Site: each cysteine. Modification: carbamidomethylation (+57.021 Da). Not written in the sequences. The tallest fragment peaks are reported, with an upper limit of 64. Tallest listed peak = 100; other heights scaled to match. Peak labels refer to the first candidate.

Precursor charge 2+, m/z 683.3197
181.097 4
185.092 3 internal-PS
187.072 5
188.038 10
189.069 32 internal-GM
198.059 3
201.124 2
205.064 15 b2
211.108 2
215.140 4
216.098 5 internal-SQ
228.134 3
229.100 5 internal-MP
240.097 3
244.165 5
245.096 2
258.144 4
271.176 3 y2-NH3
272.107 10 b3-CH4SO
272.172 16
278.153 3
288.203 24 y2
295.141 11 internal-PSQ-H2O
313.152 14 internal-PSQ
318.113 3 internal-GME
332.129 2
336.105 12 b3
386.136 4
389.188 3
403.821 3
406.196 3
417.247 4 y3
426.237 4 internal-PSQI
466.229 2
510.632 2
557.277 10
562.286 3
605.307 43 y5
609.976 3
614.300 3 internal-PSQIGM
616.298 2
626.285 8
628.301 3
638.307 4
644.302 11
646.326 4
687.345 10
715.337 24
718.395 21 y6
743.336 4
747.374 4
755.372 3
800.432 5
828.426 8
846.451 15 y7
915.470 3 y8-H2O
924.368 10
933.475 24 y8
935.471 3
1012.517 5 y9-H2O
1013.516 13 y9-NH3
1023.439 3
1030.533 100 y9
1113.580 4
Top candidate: GM[Oxidation]MPSQIGMELR
Conf.: 80%
Lower-ranked matches: GMM[Oxidation]PSQIGMELR, 20%
Protein match: Putative 40S ribosomal protein S13 (LMXM_19_0390, E9ARZ1)
Location: 44-55
Protein's organism: Leishmania mexicana
Observed mass: 1364.625 Da

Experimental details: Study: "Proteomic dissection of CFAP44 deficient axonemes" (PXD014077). Biological source: Leishmania mexicana MHOM/GT/2001/U1103. The study asks how loss of the axonemal protein CFAP44 changes the protein composition of the Leishmania mexicana flagellar axoneme. Flagellar skeletons were purified from CFAP44 knockout promastigotes and the parental Cas9 T7 line and compared by label-free quantitative proteomics. Conditions of this sample: strain: MHOM/GT/2001/U1103 Cas9 T7; material: flagellar skeletons (axonemes) of promastigotes; genotype: parental (Cas9 T7); extract: detergent- and salt-insoluble flagellar skeleton fraction. Digested with trypsin. Tandem mass spectra were obtained on Q Exactive by means of HCD fragmentation.